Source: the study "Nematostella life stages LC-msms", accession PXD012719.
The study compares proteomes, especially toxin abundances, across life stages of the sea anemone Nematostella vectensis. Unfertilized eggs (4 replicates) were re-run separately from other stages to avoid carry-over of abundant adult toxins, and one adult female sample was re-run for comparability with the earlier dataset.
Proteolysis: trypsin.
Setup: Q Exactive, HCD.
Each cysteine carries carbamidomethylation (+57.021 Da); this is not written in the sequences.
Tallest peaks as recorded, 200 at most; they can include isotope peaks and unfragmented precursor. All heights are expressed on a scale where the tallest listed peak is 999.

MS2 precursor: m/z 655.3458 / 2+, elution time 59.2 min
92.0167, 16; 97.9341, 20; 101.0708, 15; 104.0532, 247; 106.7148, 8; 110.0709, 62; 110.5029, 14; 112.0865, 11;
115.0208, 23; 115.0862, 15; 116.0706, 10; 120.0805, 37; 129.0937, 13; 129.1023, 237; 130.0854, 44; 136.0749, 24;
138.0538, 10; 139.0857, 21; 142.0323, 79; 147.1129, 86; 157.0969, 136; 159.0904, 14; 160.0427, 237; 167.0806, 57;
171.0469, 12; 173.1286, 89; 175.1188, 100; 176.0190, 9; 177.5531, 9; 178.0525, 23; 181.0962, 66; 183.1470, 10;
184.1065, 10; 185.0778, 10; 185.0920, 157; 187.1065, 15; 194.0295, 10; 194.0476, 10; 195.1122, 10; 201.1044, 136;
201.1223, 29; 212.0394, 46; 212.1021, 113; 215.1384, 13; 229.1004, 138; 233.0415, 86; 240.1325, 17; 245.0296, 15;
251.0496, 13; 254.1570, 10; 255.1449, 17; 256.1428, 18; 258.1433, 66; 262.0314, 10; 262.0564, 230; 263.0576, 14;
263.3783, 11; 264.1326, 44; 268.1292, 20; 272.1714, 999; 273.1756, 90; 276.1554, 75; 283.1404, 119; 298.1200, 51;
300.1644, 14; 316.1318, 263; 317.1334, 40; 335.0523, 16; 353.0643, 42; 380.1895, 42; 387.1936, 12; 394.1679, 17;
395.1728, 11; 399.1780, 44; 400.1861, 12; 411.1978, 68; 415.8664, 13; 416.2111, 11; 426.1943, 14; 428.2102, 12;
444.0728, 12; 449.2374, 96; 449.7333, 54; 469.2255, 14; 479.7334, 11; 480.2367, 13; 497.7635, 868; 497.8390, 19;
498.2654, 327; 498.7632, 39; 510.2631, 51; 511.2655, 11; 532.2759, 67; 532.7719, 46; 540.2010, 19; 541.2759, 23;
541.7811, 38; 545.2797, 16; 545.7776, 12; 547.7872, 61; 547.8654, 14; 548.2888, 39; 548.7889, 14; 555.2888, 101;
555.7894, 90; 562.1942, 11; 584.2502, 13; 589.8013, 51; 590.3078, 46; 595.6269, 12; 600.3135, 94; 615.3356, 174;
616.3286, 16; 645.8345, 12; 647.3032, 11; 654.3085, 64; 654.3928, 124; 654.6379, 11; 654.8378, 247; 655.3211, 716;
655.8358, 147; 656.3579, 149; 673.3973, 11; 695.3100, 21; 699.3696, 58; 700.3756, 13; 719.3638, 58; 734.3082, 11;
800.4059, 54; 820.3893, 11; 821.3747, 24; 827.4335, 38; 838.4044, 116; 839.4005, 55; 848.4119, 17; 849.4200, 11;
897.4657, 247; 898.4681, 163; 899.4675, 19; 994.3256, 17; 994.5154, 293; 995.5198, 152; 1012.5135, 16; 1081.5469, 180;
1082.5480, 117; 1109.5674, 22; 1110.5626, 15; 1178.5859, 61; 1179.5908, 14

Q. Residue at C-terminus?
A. That is arginine (R).

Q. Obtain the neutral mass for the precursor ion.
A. It comes to 1308.677 Da, via (m/z − 1.00728) × 2.

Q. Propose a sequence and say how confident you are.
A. SLPNAQVGGVDPR
Reliability: confident

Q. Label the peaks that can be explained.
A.
y1	175.1188
y2	272.1714
y3	387.1936
y6	600.3135
y7	699.3696
y8	827.4335
y9^2	449.7333
y10	1012.5135
y11	1109.5674
y11^2	555.2888
b2	201.1223
y2-NH3	255.1449
y10-H2O	994.5154
y10-H2O^2	497.7635
a2	173.1286
int PNA	283.1404
int PNAQ	411.1978
int PNAQV	510.2631
Q immonium	101.0708
R-NH3 immonium	112.0865
y2 iso1	273.1756
y10-H2O^2 iso1	498.2654
y10-H2O^2 iso2	498.7632
int PNAQV iso1	511.2655
y11^2 iso1	555.7894
y7 iso1	700.3756
y10-H2O iso1	995.5198
y11 iso1	1110.5626
Further peaks fit a co-eluting peptide: MPSPPGQPLEEK/2 at m/z 655.33, with y1 147.1129, b2 229.1004, y2 276.1554, b3 316.1318, y5 615.3356, y8 897.4657, y10 1081.5469